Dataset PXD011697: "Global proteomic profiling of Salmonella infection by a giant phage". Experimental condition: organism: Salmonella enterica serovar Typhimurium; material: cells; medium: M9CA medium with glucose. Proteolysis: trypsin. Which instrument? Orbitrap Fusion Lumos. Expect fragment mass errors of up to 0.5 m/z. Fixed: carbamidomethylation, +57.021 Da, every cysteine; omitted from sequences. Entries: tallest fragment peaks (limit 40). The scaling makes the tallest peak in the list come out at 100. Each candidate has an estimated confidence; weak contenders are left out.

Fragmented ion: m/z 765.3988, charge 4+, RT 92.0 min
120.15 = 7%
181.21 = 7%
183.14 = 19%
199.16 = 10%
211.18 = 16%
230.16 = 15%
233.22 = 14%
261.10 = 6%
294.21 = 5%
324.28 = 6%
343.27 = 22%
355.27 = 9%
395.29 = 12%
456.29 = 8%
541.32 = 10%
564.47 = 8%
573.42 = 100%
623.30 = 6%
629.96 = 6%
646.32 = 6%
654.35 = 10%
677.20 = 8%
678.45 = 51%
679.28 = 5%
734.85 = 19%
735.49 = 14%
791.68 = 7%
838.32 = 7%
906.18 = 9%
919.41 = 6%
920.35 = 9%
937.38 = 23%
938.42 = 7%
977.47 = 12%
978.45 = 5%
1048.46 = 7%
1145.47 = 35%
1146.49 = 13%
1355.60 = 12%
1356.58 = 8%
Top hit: FINTM(+15.99)SQVPTITQLLPLPASEDDDLKR (prob. 99%)
PTMs: oxidation on M5
Chemical formula: C134H220N34O45S
Theoretical neutral mass: 3057.5693 Da
Bond coverage: 13 of 26
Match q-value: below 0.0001
Neutral mass: 3057.566 Da
Annotation: a2 (233.22), b2 (261.10), y10²⁺ (573.42), b5 (623.30), y11²⁺ (629.96), y5 (646.32), y12²⁺ (678.45), y13²⁺ (734.85), y14²⁺ (791.68), b7 (838.32), y16²⁺ (906.18), b8-H2O (919.41), b8-NH3 (920.35), b8 (937.38), b8 isotope (938.42), y8 (977.47), y8 isotope (978.45), y9 (1048.46), y10 (1145.47), y10 isotope (1146.49), y12 (1355.60), y12 isotope (1356.58)